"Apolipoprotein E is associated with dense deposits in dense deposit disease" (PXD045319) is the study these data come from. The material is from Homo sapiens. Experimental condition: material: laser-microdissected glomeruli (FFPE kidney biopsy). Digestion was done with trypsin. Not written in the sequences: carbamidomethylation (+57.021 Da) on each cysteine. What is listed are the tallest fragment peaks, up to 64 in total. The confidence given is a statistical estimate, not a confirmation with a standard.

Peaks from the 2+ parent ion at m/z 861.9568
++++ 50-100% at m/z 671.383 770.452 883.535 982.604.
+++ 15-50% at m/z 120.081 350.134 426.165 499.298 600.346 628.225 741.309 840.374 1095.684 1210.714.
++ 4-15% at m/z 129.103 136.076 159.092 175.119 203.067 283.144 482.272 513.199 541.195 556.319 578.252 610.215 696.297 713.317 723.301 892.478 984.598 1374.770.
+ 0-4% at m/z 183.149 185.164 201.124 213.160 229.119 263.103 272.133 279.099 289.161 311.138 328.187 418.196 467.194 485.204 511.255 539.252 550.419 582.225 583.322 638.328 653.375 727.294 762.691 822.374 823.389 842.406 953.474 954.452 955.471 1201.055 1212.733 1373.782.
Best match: SDFYDIVLVATPLNR (prob. 0.99)
PTMs: none
Calculated monoisotopic mass: 1721.8988 Da
Cleavages seen: 12 of 14
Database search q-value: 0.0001
Organism: Homo sapiens
Ion assignments:
| m/z | ion |
|---|---|
| 175.119 | y1 |
| 289.161 | y2 |
| 499.298 | y4 |
| 600.346 | y5 |
| 671.383 | y6 |
| 770.452 | y7 |
| 883.535 | y8 |
| 982.604 | y9 |
| 1095.684 | y10 |
| 1210.714 | y11 |
| 1373.782 | y12 |
| 203.067 | b2 |
| 350.134 | b3 |
| 513.199 | b4 |
| 628.225 | b5 |
| 741.309 | b6 |
| 840.374 | b7 |
| 272.133 | y2-NH3 |
| 482.272 | y4-NH3 |
| 583.322 | y5-NH3 |
| 653.375 | y6-H2O |
| 610.215 | b5-H2O |
| 723.301 | b6-H2O |
| 822.374 | b7-H2O |
| 485.204 | a4 |
| 713.317 | a6 |
| 185.164 | internal IV-CO |
| 201.124 | internal DI-CO |
| 213.160 | internal IV |
| 229.119 | internal DI |
| 263.103 | internal DF |
| 279.099 | internal YD |
| 283.144 | internal FY-CO |
| 311.138 | internal FY |
| 328.187 | internal DIV |
| 426.165 | internal DFY |
| 539.252 | internal FYDI |
| 541.195 | internal DFYD |
| 120.081 | immonium F |
| 136.076 | immonium Y |